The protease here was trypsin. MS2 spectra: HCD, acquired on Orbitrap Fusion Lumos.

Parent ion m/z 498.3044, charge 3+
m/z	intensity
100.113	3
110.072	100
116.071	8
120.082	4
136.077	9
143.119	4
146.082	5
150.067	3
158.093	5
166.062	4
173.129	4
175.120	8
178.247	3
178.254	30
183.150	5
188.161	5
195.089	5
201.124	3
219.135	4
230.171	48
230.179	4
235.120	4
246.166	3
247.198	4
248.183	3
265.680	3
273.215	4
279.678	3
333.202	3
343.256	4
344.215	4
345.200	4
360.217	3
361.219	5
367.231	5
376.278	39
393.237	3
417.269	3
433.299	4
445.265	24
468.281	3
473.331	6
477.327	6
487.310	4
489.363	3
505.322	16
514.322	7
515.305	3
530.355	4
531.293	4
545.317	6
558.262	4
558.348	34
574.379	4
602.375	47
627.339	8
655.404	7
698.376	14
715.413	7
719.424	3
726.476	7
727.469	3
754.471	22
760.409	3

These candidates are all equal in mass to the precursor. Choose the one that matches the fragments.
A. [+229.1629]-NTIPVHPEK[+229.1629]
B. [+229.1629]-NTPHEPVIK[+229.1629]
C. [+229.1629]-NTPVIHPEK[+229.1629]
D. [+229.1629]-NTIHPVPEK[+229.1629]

(A)
Count of matched b and y ions: 9 for A, 4 for B, 6 for C and 7 for D.

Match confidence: high, 99%
Peak identities: 110.07 -> H immonium; 230.17 -> whole tag; 235.12 -> internal HP; 344.22 -> b1+; 361.22 -> y4-H2O++; 376.28 -> y1+; 417.27 -> a2+; 445.27 -> b2+; 468.28 -> y6++; 487.31 -> y2-H2O+; 505.32 -> y2+; 530.36 -> a3+; 558.35 -> b3+; 602.38 -> y3+; 655.40 -> b4+; 726.48 -> a5+; 754.47 -> b5+